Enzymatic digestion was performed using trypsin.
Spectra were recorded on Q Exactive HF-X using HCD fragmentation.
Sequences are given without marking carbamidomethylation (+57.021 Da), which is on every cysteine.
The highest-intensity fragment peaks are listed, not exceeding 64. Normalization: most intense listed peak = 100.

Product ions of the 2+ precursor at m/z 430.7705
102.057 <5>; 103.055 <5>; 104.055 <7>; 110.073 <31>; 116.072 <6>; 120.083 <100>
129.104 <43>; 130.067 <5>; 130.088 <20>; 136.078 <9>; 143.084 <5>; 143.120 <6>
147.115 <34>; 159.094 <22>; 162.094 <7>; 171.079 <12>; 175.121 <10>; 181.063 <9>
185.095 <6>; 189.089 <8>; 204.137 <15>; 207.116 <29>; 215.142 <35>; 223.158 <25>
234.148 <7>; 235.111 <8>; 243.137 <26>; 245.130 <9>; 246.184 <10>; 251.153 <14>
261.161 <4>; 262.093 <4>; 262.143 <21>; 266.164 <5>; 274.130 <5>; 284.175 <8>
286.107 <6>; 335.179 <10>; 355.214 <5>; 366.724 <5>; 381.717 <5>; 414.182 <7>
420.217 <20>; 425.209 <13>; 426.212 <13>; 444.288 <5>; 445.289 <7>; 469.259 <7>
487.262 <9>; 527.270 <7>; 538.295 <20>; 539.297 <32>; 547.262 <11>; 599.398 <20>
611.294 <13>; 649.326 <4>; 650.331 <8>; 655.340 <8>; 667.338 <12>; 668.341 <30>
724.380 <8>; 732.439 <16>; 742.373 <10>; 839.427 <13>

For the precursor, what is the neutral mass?
859.526 Da = 2 × (m/z − 1.00728).

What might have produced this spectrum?
KPFIEVK (highly likely, 90%)

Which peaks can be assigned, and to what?
147.115 -> y(1)+, 246.184 -> y(2)+, 732.439 -> y(6)+, 366.724 -> y(6)++, 130.088 -> y(1)-NH3+, 355.214 -> b(3)-H2O+, 120.083 -> imm. F

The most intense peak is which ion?
Ion imm. F is the peak at m/z 120.083: the immonium ion of phenylalanine.

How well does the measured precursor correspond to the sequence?
Theory gives m/z 430.7656; the error is then +11.3 ppm.

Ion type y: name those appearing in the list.
y1, y2 and y6.